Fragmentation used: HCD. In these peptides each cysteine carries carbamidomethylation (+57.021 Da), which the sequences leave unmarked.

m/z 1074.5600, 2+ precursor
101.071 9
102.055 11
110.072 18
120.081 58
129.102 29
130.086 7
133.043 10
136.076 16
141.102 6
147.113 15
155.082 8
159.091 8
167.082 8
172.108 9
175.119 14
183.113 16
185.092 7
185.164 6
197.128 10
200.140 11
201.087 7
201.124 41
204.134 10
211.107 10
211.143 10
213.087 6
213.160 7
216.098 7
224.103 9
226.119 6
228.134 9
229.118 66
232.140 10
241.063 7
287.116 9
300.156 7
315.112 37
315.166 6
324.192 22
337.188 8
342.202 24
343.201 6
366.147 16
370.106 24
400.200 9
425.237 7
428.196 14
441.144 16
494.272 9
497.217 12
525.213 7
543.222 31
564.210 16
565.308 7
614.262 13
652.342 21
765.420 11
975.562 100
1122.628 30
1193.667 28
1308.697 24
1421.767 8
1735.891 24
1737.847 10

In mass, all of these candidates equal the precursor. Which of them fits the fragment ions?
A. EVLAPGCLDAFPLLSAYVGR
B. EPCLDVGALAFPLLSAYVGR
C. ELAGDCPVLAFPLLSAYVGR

A, which is EVLAPGCLDAFPLLSAYVGR. Count the b and y ions that match: 14 for A, 9 for B and 9 for C.

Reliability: 99%
Labelled peaks: 175.119 (y1), 232.140 (y2), 494.272 (y4), 565.308 (y5), 652.342 (y6), 765.420 (y7), 975.562 (y9), 1122.628 (y10), 1193.667 (y11), 1308.697 (y12), 1421.767 (y13), 1735.891 (y16), 229.118 (b2), 342.202 (b3), 211.107 (b2-H2O), 324.192 (b3-H2O), 102.055 (a1), 201.124 (a2), 155.082 (int PG), 185.164 (int VL-CO), 211.143 (int PL), 213.160 (int VL), 226.119 (int APG), 300.156 (int LDA), 315.112 (int PGC), 428.196 (int PGCL), 543.222 (int PGCLD), 614.262 (int PGCLDA), 120.081 (imm(F)), 133.043 (imm(C(cam))), 136.076 (imm(Y))